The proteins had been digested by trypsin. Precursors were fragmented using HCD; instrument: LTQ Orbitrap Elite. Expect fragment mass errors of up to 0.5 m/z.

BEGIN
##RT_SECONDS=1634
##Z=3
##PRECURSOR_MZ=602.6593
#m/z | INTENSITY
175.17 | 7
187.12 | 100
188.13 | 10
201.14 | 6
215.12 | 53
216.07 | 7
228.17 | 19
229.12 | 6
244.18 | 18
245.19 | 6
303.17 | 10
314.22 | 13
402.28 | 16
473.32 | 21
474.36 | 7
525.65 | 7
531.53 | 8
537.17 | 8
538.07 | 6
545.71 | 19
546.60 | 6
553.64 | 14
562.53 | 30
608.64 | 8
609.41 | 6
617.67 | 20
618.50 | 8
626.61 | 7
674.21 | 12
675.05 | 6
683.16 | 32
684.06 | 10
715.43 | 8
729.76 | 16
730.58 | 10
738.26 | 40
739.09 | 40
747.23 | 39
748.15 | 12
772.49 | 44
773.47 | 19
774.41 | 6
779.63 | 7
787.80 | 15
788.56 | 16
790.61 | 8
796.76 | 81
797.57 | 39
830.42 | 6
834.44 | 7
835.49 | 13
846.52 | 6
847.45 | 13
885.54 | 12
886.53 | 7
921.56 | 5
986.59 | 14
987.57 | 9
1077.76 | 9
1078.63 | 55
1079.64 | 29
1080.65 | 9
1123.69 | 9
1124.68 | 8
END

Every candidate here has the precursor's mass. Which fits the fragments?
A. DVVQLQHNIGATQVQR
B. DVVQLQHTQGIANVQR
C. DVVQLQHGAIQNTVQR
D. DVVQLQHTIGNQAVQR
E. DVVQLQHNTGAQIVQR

Option D. For the b and y ions, the match counts are 13 for A, 17 for B, 16 for C, 19 for D and 14 for E.

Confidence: 99%
Ion assignments:
- y(1)+, 175.17
- y(2)+, 303.17
- y(3)+, 402.28
- y(4)+, 473.32
- y(6)+, 715.43
- y(7)+, 772.49
- y(8)+, 885.54
- y(9)+, 986.59
- y(10)+, 1123.69
- y(10)++, 562.53
- y(11)++, 626.61
- y(12)++, 683.16
- y(13)++, 747.23
- y(14)++, 796.76
- b(2)+, 215.12
- b(3)+, 314.22
- b(8)+, 921.56
- a(2)+, 187.12
- y(4)+ 13C, 474.36
- y(7)+ 13C, 773.47
- y(8)+ 13C, 886.53
- y(9)+ 13C, 987.57
- y(10)+ 13C, 1124.68